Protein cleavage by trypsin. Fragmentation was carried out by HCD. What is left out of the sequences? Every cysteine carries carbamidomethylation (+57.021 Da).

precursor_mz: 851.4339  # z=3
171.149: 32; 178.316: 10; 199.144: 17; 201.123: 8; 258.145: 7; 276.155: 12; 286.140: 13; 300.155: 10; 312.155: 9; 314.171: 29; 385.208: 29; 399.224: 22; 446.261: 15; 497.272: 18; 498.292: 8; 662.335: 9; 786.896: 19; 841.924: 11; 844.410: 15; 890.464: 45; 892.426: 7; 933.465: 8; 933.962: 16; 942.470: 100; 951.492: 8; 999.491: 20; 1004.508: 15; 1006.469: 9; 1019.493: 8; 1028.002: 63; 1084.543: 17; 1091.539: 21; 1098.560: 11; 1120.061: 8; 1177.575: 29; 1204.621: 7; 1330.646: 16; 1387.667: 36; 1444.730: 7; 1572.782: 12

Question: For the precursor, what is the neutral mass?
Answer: 2551.280 Da, found by subtracting 1.00728 from the m/z and multiplying the difference by 3.

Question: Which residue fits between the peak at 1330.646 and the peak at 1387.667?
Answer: The difference is 57.021, which corresponds to glycine (G), residue mass 57.021.

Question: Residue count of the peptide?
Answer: 25 residues in total.

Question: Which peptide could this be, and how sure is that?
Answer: VVDALGNPVDGKGPLNNTETDAVEK
Confidence: very strong

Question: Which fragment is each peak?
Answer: a2 = 171.149 | b2 = 199.144 | y2-H2O = 258.145 | y2 = 276.155 | internal VDA = 286.140 | internal DAL = 300.155 | internal PVD = 312.155 | b3 = 314.171 | b4 = 385.208 | internal VDAL = 399.224 | y4 = 446.261 | internal PVDGK = 497.272 | b5 = 498.292 | y6 = 662.335 | y15++ = 786.896 | y16++ = 844.410 | y8 = 892.426 | y18-H2O++ = 933.465 | y18-NH3++ = 933.962 | y18++ = 942.470 | y19++ = 999.491 | y9 = 1006.469 | y20-NH3++ = 1019.493 | y20++ = 1028.002 | y21++ = 1084.543 | y22++ = 1120.061 | y23++ = 1177.575 | b13-H2O = 1204.621 | y12 = 1330.646 | y13 = 1387.667 | y15 = 1572.782

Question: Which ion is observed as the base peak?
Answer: The peak at m/z 942.470 belongs to y18++, i.e. the last 18 residues (PVDGKGPLNNTETDAVEK), charge 2+.

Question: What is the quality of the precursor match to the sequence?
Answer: The calculated value is m/z 851.4328, and the resulting error is +1.3 ppm.

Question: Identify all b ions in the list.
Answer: b2, b3, b4 and b5.

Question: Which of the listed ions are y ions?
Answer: y2, y4, y6, y8, y9, y12, y13, y15, y16, y18, y19, y20, y21, y22 and y23.